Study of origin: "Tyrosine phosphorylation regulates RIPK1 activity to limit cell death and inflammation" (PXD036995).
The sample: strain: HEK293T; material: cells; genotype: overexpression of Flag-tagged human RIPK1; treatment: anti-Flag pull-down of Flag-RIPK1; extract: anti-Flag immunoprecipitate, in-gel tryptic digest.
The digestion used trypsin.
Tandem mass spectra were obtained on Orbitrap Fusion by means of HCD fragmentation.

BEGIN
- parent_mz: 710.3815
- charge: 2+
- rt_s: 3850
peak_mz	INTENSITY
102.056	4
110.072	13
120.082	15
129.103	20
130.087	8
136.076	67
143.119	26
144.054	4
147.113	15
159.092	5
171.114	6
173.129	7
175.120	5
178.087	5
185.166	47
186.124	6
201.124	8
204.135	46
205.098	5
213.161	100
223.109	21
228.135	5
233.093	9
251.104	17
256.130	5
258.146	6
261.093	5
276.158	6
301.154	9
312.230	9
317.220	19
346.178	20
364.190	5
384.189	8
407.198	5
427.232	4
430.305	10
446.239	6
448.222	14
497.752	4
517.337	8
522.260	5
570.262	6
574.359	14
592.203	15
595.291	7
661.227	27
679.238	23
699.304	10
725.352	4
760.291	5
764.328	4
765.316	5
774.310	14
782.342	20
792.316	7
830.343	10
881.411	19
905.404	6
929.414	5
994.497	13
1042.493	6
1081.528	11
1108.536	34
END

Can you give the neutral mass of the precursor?
By the relation M = (m/z − 1.00728) × 2, M is 1418.748 Da.

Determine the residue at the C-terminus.
Lysine (K).

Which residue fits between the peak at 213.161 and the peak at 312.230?
The spacing of 99.069 matches valine (V), whose residue mass is 99.068.

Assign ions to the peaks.
- y1, 147.11
- y2, 204.14
- y3, 317.22
- y4, 430.31
- y5, 517.34
- y6, 574.36
- y7, 725.35
- y11, 1108.54
- b2, 213.16
- b3, 312.23
- y1-H2O, 129.10
- y1-NH3, 130.09
- y2-H2O, 186.12
- a2, 185.17
- int. PAS, 256.13
- int. GSL, 258.15
- int. PASQ, 384.19
- int. PASQC(triox)G, 592.20

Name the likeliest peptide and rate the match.
1. LVVPASQC(triox)GSLIGK (confidence 0.90)

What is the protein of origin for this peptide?
Poly(rC)-binding protein 2 (PCBP2, Q15366), residues 102 to 115 (shared; other genes: 1).

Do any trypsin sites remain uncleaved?
Count: 0.

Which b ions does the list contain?
b2 and b3.

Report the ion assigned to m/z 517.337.
Ion: y5. m/z: 517.337. Corresponds to the last 5 residues (SLIGK), charge 1+.